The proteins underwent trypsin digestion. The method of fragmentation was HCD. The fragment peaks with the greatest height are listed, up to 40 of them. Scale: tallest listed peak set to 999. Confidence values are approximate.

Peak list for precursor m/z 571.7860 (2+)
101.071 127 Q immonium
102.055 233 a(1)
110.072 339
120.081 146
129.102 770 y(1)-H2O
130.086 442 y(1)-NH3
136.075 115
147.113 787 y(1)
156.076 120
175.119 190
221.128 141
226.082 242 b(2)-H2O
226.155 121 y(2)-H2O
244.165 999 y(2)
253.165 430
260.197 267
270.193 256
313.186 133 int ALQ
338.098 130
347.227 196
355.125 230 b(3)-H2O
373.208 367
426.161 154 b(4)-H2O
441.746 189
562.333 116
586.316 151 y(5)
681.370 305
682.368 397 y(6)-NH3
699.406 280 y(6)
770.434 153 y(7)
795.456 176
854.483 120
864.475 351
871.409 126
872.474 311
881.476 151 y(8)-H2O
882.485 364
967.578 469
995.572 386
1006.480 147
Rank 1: ENEALQVDPK (0.99)
Error: -3.6 ppm; Explained intensity: 48%; Bonds covered: 5 of 9; Observed mass: 1141.557 Da; Stretches of unproven order: E1-E3, Q6-D8